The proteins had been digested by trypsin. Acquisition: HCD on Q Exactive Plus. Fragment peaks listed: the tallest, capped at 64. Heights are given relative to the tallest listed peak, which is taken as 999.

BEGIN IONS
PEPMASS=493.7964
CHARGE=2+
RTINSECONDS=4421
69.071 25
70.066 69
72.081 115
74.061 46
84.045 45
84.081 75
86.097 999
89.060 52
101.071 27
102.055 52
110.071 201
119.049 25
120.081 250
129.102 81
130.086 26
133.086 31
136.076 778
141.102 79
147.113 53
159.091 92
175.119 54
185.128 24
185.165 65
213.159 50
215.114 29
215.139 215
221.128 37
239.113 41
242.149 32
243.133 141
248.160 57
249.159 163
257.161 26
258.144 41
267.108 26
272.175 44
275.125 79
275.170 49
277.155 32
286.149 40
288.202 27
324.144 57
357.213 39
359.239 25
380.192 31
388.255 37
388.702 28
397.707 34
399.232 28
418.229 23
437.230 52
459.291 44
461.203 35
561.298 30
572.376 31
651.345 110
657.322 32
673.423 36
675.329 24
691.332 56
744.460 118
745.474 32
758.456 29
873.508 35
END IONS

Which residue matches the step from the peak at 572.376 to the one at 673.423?
The two peaks differ by 101.047; this matches threonine (T), residue mass 101.048.

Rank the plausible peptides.
LEATLALQK (99%)

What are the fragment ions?
y1	147.113
y2	275.170
y3	388.255
y4	459.291
y5	572.376
y6	673.423
y7	744.460
y8	873.508
b2	243.133
y1-H2O	129.102
y1-NH3	130.086
y2-H2O	257.161
y2-NH3	258.144
a2	215.139
int ATLA	357.213
Imm-T	74.061
Imm-E-H2O	84.045
Imm-K-NH3	84.081
Imm-L/I	86.097
Imm-Q	101.071
Imm-E	102.055